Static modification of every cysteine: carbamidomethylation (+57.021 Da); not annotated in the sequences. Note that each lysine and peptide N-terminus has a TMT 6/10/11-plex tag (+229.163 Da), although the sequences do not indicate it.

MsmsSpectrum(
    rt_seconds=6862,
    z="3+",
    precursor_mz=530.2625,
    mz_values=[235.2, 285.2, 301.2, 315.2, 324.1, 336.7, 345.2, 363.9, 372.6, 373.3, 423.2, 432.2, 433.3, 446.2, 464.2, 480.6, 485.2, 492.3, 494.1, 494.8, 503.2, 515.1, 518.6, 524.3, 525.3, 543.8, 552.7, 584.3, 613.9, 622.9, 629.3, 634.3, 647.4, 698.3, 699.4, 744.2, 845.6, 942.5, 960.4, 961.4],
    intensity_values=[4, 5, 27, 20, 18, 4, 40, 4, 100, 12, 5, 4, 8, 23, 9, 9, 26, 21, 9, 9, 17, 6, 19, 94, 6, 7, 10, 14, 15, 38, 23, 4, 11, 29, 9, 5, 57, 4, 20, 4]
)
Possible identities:
* DFHN(+0.98)FNVYFR | 99%
Mods: deamidation on N4; Calculated monoisotopic mass: 1587.7673 Da; Backbone bonds with an ion: 8 of 9; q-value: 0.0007; Protein: Cobalamin synthesis protein P47K (PAPYR_6463, A0ABQ8UME8); Species: Paratrimastix pyriformis; Order not fixed by the main ion series: F9-R10
Ion assignments:
b3^2 315.2
b1 345.2
b4^2 372.6
y6^2 423.2
b5^2 446.2
a2 464.2
y7^2 480.6
y3 485.2
b2 492.3
b6-H2O^2 494.1
b6^2 503.2
parent-H2O^3 524.3
b7-H2O^2 543.8
b7^2 552.7
y4 584.3
y9^2 622.9
b3 629.3
b8^2 634.3
y5 698.3
y5+i 699.4
b4 744.2
y6 845.6
y7 960.4
y7+i 961.4

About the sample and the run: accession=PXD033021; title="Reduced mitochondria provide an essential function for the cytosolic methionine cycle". Biological source: Paratrimastix pyriformis. Recorded for this sample: material: cells; tmt channels: differential centrifugation subcellular fractions (LOPIT). The sample was digested using trypsin. Run on Orbitrap Fusion, fragmented with CID. MS2 resolution: low (0.5 m/z tolerance).